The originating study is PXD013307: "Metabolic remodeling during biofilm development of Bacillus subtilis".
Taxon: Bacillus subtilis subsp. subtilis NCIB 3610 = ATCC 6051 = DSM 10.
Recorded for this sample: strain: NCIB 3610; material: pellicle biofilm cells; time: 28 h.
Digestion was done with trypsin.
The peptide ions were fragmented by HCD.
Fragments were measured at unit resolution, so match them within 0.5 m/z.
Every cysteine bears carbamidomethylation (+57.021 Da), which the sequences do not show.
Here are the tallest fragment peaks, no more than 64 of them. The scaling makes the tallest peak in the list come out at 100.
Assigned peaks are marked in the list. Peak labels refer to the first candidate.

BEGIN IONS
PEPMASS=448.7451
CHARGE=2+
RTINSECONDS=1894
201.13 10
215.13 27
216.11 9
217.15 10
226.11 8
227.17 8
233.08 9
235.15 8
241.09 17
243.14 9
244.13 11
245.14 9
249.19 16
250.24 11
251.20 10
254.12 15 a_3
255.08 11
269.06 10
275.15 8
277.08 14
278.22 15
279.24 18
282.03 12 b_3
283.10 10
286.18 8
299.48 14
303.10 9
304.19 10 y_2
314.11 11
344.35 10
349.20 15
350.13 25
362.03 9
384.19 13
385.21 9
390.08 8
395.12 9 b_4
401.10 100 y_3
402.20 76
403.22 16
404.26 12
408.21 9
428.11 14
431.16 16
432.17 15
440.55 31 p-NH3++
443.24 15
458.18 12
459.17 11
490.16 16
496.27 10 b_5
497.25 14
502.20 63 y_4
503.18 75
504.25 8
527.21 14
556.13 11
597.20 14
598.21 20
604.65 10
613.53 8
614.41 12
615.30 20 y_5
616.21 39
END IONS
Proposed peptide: [Gln->pyro-Glu]-QAVLTPER
How sure: very high, 98%
Mods: cyclisation to pyroglutamate on the N-terminus; Molecular formula: C39H65N11O13; Precursor mass error: -0.8 ppm; Backbone bonds with an ion: 4 of 7; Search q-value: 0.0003